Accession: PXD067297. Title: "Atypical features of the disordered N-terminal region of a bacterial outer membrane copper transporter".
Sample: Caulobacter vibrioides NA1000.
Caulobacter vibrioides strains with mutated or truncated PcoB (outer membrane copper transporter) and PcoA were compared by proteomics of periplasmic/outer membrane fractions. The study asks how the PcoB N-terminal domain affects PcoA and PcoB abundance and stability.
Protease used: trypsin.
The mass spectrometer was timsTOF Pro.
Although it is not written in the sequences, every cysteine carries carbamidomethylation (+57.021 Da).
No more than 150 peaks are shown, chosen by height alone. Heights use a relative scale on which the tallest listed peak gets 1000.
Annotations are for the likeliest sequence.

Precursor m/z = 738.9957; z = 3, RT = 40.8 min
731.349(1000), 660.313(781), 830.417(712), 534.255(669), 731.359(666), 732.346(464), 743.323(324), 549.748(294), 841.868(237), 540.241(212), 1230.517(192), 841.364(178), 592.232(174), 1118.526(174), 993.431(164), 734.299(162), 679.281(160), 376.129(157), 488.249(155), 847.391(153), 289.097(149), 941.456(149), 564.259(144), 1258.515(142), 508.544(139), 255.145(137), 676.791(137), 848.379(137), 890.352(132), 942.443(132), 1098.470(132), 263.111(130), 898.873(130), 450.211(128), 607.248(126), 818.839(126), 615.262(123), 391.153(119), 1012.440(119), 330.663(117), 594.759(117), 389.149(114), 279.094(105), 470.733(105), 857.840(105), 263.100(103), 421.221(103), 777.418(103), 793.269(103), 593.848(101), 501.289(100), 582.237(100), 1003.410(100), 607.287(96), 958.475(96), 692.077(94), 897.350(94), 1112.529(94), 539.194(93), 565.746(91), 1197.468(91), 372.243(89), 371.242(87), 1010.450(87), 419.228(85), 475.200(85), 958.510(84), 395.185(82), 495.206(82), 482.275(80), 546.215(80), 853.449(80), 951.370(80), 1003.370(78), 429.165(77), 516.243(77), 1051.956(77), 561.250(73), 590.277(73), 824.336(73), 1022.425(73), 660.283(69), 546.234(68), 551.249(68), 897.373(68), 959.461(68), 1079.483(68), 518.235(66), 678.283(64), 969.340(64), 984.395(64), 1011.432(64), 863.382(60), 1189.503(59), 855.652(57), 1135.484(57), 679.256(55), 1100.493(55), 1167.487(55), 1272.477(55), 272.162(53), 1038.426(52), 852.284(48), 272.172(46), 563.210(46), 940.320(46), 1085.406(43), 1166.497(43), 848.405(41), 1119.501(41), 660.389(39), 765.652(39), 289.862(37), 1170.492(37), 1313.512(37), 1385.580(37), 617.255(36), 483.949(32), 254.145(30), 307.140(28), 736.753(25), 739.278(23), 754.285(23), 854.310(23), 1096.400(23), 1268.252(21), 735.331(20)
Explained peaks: y2 at 272.172 | y3 at 371.242 | y5 at 660.313 | y5++ at 330.663 | y6 at 731.349 | y7 at 830.417 | y8 at 958.475 | y9 at 1118.526 | y14++ at 841.364 | y15++ at 898.873 | b3 at 272.162 | b4 at 419.228 | b5 at 534.255 | b8 at 847.391 | b9 at 1010.450 | b12 at 1385.580 | y2-NH3 at 255.145 | y4-H2O at 482.275 | y8-NH3 at 941.456 | y8-H2O++ at 470.733 | y9-H2O at 1100.493 | y9-NH3++ at 551.249 | y10-NH3++ at 594.759 | y15-NH3++ at 890.352 | b5-H2O at 516.243 | b10-H2O at 1079.483 | internal SCQ at 376.129 | internal CEV at 389.149 | internal DPTD at 429.165 | internal SCQV at 475.200 | internal YSCQ at 539.194 | y6 M+1 at 732.346 | y14++ M+1 at 841.868
Best hit: ISAFDPTDYSCQVACEVPR (99%)
Calculated mass: 2213.9722 Da
Precursor error: -3.1 ppm
Intensity explained: 43%
Bonds covered: 12 of 18
Source protein: 3-oxoacyl-[acyl-carrier-protein] synthase 2 (CCNA_01750, A0A0H3CA77)
Order taken from the database: I1-A3, P6-D8, C15-E16, P18-R19